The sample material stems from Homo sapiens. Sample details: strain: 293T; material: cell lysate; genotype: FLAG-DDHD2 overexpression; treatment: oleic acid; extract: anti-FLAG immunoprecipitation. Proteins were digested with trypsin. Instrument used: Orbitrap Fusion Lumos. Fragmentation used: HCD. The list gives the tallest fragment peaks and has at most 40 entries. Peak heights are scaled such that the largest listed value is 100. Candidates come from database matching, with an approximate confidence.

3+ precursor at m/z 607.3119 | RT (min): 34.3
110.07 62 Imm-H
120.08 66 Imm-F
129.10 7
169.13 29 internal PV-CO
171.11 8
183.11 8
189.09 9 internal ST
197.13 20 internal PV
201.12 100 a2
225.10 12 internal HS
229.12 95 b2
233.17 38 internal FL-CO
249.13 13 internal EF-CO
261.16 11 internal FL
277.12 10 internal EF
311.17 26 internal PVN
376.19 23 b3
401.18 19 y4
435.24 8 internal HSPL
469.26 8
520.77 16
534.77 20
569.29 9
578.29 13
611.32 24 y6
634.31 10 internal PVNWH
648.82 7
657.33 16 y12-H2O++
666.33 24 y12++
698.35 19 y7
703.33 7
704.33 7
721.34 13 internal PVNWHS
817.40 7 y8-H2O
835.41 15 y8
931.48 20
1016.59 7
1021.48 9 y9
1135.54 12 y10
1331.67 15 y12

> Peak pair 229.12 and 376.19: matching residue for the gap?
The match is phenylalanine (F): gap 147.07, residue mass 147.07.

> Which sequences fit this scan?
VEFLPVNWHSPLHSTG
Certainty: 99%

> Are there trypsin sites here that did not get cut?
There are none.

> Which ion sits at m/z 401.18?
The signal at m/z 401.18 is annotated y4: the last 4 residues (HSTG), charge 1+.